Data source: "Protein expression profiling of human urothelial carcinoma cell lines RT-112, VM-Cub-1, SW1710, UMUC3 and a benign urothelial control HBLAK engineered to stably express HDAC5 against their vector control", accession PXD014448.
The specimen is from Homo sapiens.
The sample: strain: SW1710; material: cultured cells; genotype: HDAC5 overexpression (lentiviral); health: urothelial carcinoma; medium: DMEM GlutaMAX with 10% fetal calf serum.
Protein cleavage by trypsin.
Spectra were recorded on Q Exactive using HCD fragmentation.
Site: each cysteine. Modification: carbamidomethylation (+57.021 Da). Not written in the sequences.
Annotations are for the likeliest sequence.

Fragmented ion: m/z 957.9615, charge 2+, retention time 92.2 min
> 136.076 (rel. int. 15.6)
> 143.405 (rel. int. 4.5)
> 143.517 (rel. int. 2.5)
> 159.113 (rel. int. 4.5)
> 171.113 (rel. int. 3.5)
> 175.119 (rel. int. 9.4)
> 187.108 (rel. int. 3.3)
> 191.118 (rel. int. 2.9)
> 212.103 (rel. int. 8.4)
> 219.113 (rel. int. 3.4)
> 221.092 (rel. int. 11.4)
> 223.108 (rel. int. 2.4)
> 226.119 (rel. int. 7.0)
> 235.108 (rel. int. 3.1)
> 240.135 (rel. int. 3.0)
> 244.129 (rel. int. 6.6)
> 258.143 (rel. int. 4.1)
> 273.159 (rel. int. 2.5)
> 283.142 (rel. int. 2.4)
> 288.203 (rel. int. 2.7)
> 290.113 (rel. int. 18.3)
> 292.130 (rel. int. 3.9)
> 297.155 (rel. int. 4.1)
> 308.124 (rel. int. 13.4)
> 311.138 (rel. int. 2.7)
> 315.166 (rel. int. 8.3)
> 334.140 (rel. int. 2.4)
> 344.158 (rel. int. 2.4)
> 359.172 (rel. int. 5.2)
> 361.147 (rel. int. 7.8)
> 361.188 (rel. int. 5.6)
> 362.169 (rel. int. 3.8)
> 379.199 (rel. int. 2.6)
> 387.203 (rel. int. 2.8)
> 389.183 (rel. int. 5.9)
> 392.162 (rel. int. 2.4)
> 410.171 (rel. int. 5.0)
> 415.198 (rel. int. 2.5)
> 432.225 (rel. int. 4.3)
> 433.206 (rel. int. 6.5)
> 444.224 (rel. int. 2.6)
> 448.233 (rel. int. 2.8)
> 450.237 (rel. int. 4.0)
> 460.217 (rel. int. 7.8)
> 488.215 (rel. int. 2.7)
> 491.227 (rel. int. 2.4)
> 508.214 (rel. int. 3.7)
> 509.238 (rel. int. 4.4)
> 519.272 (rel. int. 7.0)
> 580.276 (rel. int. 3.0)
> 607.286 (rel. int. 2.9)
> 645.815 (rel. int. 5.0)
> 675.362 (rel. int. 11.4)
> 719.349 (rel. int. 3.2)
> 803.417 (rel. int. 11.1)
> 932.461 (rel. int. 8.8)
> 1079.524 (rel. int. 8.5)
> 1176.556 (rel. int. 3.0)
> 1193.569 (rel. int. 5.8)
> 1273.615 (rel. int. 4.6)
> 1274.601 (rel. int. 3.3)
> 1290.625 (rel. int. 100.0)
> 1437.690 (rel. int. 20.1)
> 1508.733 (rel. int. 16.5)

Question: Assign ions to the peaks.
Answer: 136.076 Y immonium; 159.113 internal SV-CO; 171.113 internal VA; 175.119 y1; 187.108 internal SV; 191.118 internal AF-CO; 212.103 internal PN; 219.113 internal AF; 221.092 b2; 226.119 internal GSV-H2O; 240.135 internal SVA-H2O; 244.129 internal GSV; 258.143 internal SVA; 288.203 y2; 290.113 b3-H2O; 308.124 b3; 315.166 internal GSVA; 359.172 internal FPN; 389.183 b4-H2O; 444.224 internal VACL; 448.233 y3; 460.217 b5-H2O; 488.215 internal PNFE; 519.272 y4; 607.286 b6-H2O; 645.815 y11++; 675.362 y6; 719.349 y12++; 803.417 y7; 932.461 y8; 1079.524 y9; 1176.556 y10-NH3; 1193.569 y10; 1290.625 y11; 1437.690 y12; 1508.733 y13

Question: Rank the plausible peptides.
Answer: YGSVAFPNFEQGVACLR 99%

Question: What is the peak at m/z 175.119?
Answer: The identity of the m/z 175.119 peak is y1: the last residue (R), charge 1+.

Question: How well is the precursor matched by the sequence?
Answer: Theory gives m/z 957.9620; the error is then -0.5 ppm.

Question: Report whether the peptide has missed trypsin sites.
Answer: There are none.